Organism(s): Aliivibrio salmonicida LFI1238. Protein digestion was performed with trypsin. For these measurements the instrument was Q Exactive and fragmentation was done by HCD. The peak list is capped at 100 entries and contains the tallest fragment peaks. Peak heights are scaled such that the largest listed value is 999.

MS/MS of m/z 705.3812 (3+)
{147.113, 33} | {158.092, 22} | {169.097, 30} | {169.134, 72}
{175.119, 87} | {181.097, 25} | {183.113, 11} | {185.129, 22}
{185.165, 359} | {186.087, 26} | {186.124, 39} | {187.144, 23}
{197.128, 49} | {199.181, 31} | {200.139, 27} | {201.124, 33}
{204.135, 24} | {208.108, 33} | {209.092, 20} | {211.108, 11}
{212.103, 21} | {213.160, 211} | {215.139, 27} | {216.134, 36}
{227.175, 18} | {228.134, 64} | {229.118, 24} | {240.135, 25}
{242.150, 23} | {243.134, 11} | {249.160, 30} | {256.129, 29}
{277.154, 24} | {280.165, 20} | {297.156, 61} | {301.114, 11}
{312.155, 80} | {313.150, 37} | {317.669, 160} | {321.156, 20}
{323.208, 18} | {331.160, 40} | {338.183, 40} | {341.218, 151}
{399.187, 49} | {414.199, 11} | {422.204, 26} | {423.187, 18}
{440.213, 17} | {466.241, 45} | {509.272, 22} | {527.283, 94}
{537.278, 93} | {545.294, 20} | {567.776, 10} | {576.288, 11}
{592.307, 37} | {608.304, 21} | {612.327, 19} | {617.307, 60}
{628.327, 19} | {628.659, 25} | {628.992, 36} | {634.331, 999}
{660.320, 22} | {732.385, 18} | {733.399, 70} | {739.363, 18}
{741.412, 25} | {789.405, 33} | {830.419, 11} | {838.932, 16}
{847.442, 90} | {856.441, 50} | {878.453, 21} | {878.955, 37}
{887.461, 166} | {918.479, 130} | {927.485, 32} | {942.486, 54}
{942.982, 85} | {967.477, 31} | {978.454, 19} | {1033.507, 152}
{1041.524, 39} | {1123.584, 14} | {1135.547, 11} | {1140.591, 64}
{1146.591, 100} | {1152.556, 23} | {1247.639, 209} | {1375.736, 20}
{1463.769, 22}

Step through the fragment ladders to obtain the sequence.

Given a precursor m/z of 705.3812 and a charge of 3+, the neutral mass equals 2113.122 Da.

Reading from the C-terminal end, the y series starts at water plus a proton (19.018):
y1 175.119: +156.101 = R
y2 338.183: +163.064 = Y
y3 466.241: +128.058 = Q
y4 537.278: +71.037 = A
y5 634.331: +97.053 = P
y6 733.399: +99.068 = V
y7 847.442: +114.043 = N
y8 918.479: +71.037 = A
y9 1033.507: +115.028 = D
y10 1146.591: +113.084 = L/I
y11 1247.639: +101.048 = T
y12 1375.736: +128.097 = K
The gap from the last y ion to the whole peptide (MH+) is 738.39, which corresponds to a stretch that the mass alone does not identify

b ions in order from the N-terminus, measured from a proton (1.007):
b2 213.160: +212.153 = a gap, perhaps L/I + V
b3 341.218: +128.058 = Q

From b 341.218, y 1375.736 and the neutral mass: 398.18 = a stretch that the mass alone does not identify

Combined: <gap 212.153>Q<gap 398.18>KTLDANVPAQYR. These steps give only the mass of each gap. Each L may be isoleucine.

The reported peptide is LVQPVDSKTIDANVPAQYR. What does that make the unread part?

- LV: calculated 212.152, observed 212.153
- PVDS: calculated 398.180, observed 398.18
The whole peptide comes to 2113.117 Da, against 2113.122 measured.

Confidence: almost certain
Interpreted peaks: 158.092 y1-NH3, 169.097 int PA, 169.134 int PV-CO, 175.119 y1, 185.165 a2, 186.087 int AN, 187.144 int TI-CO, 197.128 int PV, 200.139 int VQ-CO, 201.124 int ID-CO, 213.160 b2, 215.139 int TI, 216.134 int SK, 228.134 int VQ, 229.118 int ID, 297.156 int PAQ, 301.114 int DAN, 312.155 int PVD, 313.150 int DSK-H2O, 317.669 y5++, 321.156 y2-NH3, 323.208 b3-H2O, 331.160 int DSK, 338.183 y2, 341.218 b3, 399.187 int PVDS, 414.199 int IDAN, 440.213 int QPVD, 466.241 y3, 527.283 int PVDSK, 537.278 y4, 617.307 y5-NH3, 628.327 int PVDSKT, 634.331 y5, 732.385 b14-NH3++, 733.399 y6, 789.405 y14++, 830.419 y7-NH3, 838.932 y15++, 847.442 y7, 878.453 y16-H2O++, 878.955 y16-NH3++, 887.461 y16++, 918.479 y8, 942.486 y17-H2O++, 942.982 y17-NH3++, 1033.507 y9, 1146.591 y10, 1247.639 y11, 1375.736 y12, 1463.769 b14-NH3